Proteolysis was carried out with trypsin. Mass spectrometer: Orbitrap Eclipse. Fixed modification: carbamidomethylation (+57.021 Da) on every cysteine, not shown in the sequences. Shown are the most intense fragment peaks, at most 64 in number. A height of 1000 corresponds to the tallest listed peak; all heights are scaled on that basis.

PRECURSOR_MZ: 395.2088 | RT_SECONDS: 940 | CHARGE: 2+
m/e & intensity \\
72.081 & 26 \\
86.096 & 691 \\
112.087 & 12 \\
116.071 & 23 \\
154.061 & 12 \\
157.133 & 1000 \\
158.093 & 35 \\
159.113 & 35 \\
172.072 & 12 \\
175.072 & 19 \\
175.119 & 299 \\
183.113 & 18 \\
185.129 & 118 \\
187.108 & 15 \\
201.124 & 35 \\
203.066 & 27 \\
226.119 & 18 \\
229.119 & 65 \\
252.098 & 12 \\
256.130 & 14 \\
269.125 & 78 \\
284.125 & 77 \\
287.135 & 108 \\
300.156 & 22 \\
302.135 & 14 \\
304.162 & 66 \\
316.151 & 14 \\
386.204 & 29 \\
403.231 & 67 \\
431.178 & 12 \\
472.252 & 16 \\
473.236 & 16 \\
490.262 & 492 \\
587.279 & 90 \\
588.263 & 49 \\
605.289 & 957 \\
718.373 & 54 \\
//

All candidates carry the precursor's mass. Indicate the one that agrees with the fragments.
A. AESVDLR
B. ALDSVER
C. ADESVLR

B, which is ALDSVER. Match counts for b and y ions: 3 for A, 8 for B and 2 for C.

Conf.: 0.99
Fragment assignments: y1 at 175.119 | y2 at 304.162 | y3 at 403.231 | y4 at 490.262 | y5 at 605.289 | y6 at 718.373 | b2 at 185.129 | b3 at 300.156 | y1-17 at 158.093 | y2-17 at 287.135 | y4-18 at 472.252 | y4-17 at 473.236 | y5-18 at 587.279 | y5-17 at 588.263 | a2 at 157.133 | prec-18(2+) at 386.204 | SV-28 internal at 159.113 | DS-28 internal at 175.072 | SV internal at 187.108 | LD-28 internal at 201.124 | DS internal at 203.066 | LD internal at 229.119 | DSV-18 internal at 284.125 | DSV internal at 302.135 | LDS internal at 316.151 | DSVE internal at 431.178 | immonium V at 72.081 | immonium L/I at 86.096 | immonium R-17 at 112.087